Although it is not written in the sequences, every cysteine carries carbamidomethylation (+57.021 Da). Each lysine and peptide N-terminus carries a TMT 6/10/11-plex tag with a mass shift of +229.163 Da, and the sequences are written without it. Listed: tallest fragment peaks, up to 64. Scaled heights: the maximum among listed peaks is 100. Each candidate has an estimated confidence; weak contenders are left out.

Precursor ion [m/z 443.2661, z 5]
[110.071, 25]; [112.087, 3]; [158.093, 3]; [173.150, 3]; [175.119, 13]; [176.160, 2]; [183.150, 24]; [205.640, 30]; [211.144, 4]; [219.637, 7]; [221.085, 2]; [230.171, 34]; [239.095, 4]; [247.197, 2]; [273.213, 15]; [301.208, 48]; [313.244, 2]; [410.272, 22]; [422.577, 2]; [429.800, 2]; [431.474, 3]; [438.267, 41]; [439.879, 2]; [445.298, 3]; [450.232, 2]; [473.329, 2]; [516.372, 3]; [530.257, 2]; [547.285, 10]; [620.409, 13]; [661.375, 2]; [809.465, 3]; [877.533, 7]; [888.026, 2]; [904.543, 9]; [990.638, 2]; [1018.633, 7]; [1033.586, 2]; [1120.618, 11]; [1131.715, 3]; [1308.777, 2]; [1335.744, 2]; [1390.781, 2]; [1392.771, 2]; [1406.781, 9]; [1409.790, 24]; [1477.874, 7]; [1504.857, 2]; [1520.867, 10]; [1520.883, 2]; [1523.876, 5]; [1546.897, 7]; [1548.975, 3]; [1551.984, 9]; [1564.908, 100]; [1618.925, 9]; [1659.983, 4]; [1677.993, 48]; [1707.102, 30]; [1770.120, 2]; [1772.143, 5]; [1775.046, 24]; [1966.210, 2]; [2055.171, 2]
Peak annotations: y1 +R at 175.12 | y4 +STS at 450.23 | y5 +P at 547.29 | y6 +K at 904.54 | y7 +E at 1033.59 | y8 +S at 1120.62 | y9 +K at 1477.87 | y10 +S at 1564.91 | y11 +I at 1677.99 | y12 +P at 1775.05 | y12(2+) at 888.03 | b1 +A at 301.21 | b2 +H at 438.27 | b2(2+) at 219.64 | b8 at 1308.78 | y1-NH3 at 158.09 | y5-NH3 at 530.26 | y10-H2O at 1546.90 | y11-H2O at 1659.98 | a1 at 273.21 | a2 at 410.27 | internal PI-CO at 183.15 | internal PI at 211.14 | internal SK at 445.30 | internal SKSE at 661.38 | immonium H at 110.07 | immonium R-NH3 at 112.09 | whole tag at 230.17
Top hit: AHPISKSEKPSTSR
Estimated confidence: 99%
Other contenders: -
Modifications: only the fixed ones; Chemical formula: C88[13C]12H169N24[15N]3O28; Theoretical neutral mass: 2211.2944 Da; Share of listed intensity explained: 69%; Bond coverage: 11 of 13; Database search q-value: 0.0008; Source protein: Katanin p60 ATPase-containing subunit A-like 1 (KATNAL1, Q9BW62); Residues: 139-152; Species: Homo sapiens; Residues the ladder does not order: S11-S13

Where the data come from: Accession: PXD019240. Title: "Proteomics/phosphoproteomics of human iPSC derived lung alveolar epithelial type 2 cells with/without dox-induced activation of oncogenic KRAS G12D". Origin (species): Homo sapiens. The sample: strain: iPSC line with NKX2-1 GFP and SFTPC tdTomato reporters; material: iPSC-derived alveolar epithelial type 2 cells; genotype: doxycycline-inducible KRAS G12D in AAVS1; extract: whole proteome; tmt mix: doxycycline vs vehicle. For digestion, trypsin was used. The spectra were recorded on Q Exactive HF-X. Fragment m/z values are singly charged equivalents where a charge could be assigned, and as recorded otherwise.